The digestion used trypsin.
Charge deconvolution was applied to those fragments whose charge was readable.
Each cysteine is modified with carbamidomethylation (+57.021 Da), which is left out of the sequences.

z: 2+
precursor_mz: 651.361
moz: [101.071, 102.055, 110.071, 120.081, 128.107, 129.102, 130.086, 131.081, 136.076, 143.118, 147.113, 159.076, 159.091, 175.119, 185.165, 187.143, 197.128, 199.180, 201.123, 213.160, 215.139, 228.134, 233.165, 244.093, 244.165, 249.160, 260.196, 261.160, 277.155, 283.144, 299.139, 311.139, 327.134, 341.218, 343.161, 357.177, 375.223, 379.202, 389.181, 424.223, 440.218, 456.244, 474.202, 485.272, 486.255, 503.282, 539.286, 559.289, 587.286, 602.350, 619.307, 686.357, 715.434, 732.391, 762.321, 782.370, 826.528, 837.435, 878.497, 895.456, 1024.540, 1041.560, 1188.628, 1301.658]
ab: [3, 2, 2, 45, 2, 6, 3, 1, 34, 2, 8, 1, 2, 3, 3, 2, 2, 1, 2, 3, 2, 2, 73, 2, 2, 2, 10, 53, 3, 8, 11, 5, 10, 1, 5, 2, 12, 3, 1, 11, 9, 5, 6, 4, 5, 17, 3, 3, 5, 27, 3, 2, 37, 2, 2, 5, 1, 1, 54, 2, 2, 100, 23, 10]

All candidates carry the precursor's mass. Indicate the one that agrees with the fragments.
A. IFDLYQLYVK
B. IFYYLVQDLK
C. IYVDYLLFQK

B, which is IFYYLVQDLK. Compare the matched b and y ions: 4 for A, 12 for B and 3 for C.

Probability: 99%
Labelled peaks: 101.07 imm Q; 120.08 imm F; 129.10 y1-H2O; 130.09 y1-NH3; 136.08 imm Y; 147.11 y1; 185.17 int(LV-CO); 213.16 int(LV); 228.13 int(VQ); 233.17 a2; 244.09 int(QD); 249.16 int(YL-CO); 260.20 y2; 261.16 b2; 277.16 int(YL); 283.14 int(FY-CO); 299.14 int(YY-CO); 311.14 int(FY); 327.13 int(YY); 341.22 int(LVQ); 343.16 int(VQD); 357.18 int(QDL); 375.22 y3; 424.22 b3; 440.22 int(YYL); 456.24 int(LVQD); 474.20 int(FYY); 485.27 y4-H2O; 486.26 y4-NH3; 503.28 y4; 539.29 int(YYLV); 559.29 a4; 587.29 b4; 602.35 y5; 715.43 y6; 878.50 y7; 1024.54 y8-NH3; 1041.56 y8; 1188.63 y9